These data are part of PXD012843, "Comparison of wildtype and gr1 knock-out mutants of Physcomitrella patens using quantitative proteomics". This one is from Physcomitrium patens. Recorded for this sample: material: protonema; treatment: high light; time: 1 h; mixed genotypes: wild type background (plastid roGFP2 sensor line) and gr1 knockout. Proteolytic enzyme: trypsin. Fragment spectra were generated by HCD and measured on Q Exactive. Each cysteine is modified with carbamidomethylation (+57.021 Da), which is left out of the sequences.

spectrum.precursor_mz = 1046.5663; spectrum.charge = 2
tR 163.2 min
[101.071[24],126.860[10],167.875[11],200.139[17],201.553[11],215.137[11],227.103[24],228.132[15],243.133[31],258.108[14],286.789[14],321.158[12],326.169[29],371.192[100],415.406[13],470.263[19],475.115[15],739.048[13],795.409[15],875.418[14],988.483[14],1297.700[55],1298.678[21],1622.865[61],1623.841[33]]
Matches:
* IEQVPEVPLVLGDGAEGIEK (strong, 90%)
PTMs: none; Precursor mass error: +3.9 ppm; Backbone bonds with an ion: 6 of 19; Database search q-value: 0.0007; Protein: Large ribosomal subunit protein uL4 C-terminal domain-containing protein (LOC112276489, A0A2K1IFD8); Protein positions: 202-221; Taxon: Physcomitrium patens
What each peak is: 101.071 is Q immonium, 200.139 is QV-CO internal, 215.137 is a2, 227.103 is PE internal, 228.132 is QV internal, 243.133 is b2, 258.108 is EQ internal, 326.169 is VPE internal, 371.192 is b3, 470.263 is b4, 875.418 is y9, 988.483 is y10, 1297.700 is y13, 1622.865 is y16